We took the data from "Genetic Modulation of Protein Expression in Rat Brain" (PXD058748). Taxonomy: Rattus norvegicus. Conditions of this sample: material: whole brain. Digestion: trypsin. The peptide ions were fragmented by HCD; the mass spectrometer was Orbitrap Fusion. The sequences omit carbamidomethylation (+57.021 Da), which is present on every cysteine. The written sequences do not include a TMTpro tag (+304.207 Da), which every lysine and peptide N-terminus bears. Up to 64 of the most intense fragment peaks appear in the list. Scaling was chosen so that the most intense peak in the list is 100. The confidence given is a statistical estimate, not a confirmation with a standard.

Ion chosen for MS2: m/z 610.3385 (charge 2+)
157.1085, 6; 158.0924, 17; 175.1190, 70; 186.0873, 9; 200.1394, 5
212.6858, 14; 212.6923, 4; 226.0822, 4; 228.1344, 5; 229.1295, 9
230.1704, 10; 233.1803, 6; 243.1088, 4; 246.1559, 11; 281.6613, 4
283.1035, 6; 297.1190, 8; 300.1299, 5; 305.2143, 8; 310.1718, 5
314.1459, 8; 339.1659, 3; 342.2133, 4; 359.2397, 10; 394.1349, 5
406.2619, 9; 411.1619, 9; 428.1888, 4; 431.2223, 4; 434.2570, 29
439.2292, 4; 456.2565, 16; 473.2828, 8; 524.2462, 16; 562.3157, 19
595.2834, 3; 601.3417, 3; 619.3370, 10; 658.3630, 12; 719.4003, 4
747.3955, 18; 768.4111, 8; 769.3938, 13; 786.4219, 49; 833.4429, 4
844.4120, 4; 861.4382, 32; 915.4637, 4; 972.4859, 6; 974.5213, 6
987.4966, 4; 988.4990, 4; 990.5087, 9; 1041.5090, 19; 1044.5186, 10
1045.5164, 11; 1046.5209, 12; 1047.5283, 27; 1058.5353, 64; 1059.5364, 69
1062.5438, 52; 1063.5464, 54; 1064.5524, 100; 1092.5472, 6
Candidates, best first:
1) EQGQNLAR - 99%
Modified residues: only the fixed ones
Formula: C44[13C]7H87N15[15N]2O17
Calculated monoisotopic mass: 1218.6641 Da
Backbone bonds with an ion: 7 of 7
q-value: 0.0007
Ion assignments:
157.1085, 6 <y1-H2O>; 158.0924, 17 <y1-NH3>; 175.1190, 70 <y1>; 186.0873, 9 <?>; 200.1394, 5 <?>
212.6858, 14 <?>; 212.6923, 4 <?>; 226.0822, 4 <?>; 228.1344, 5 <?>; 229.1295, 9 <y2-NH3>
230.1704, 10 <?>; 233.1803, 6 <?>; 243.1088, 4 <?>; 246.1559, 11 <y2>; 281.6613, 4 <?>
283.1035, 6 <?>; 297.1190, 8 <?>; 300.1299, 5 <GQN internal>; 305.2143, 8 <intact tag>; 310.1718, 5 <?>
314.1459, 8 <QGQ internal>; 339.1659, 3 <?>; 342.2133, 4 <y3-NH3>; 359.2397, 10 <y3>; 394.1349, 5 <?>
406.2619, 9 <a1>; 411.1619, 9 <?>; 428.1888, 4 <QGQN internal>; 431.2223, 4 <?>; 434.2570, 29 <b1>
439.2292, 4 <?>; 456.2565, 16 <y4-NH3>; 473.2828, 8 <y4>; 524.2462, 16 <?>; 562.3157, 19 <b2>
595.2834, 3 <?>; 601.3417, 3 <y5>; 619.3370, 10 <b3>; 658.3630, 12 <y6>; 719.4003, 4 <a4>
747.3955, 18 <b4>; 768.4111, 8 <?>; 769.3938, 13 <y7-NH3>; 786.4219, 49 <y7>; 833.4429, 4 <a5>
844.4120, 4 <b5-NH3>; 861.4382, 32 <b5>; 915.4637, 4 <?>; 972.4859, 6 <?>; 974.5213, 6 <b6>
987.4966, 4 <?>; 988.4990, 4 <?>; 990.5087, 9 <?>; 1041.5090, 19 <?>; 1044.5186, 10 <?>
1045.5164, 11 <?>; 1046.5209, 12 <?>; 1047.5283, 27 <?>; 1058.5353, 64 <?>; 1059.5364, 69 <?>
1062.5438, 52 <?>; 1063.5464, 54 <?>; 1064.5524, 100 <?>; 1092.5472, 6 <?>